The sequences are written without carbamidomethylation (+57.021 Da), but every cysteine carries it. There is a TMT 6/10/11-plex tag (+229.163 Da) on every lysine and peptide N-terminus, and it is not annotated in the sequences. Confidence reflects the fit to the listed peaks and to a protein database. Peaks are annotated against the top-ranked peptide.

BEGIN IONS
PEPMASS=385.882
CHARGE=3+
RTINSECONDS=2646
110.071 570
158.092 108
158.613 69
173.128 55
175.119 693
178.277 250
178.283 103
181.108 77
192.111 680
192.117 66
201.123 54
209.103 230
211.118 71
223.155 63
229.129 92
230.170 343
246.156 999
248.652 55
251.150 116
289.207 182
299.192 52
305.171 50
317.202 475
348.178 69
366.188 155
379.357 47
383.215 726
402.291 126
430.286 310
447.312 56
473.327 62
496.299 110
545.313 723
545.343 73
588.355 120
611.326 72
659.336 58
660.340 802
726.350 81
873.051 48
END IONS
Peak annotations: y2 at 246.16; b4 at 660.34; y3 at 383.22; b3 at 545.31; y1 at 175.12; y3²⁺ at 192.11; imm. H at 110.07; b1 at 317.20; cleaved tag at 230.17; b2 at 430.29; int HA at 209.10; a1 at 289.21; y3-NH3 at 366.19; a2 at 402.29; int LH at 251.15; y4 at 496.30; y1-NH3 at 158.09; y2-NH3 at 229.13; y6 at 726.35; int HA-CO at 181.11; y5 at 611.33; int LH-CO at 223.16; y4²⁺ at 248.65
Call: SLDDLHAR
Confidence in the match: near certain, 99%
PTMs: only the fixed ones
Molecular formula: C46[13C]4H83N14[15N]O16
Monoisotopic mass: 1154.6247 Da
Explained intensity: 86%
Cleavages seen: 7 of 7
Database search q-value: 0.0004
Specificity: one end was not made by the enzyme

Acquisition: The study's record names Canis lupus familiaris and Angiostrongylus vasorum. Experimental condition: material: plasma (citrate); health: healthy; tmt channels: Angiostrongylus vasorum ESP-treated and PBS control, 5 dogs each; extract: post-polymer N-terminal peptides (TAILS). Proteolytic enzyme: trypsin. Instrument = Orbitrap Fusion Lumos; fragmentation = HCD.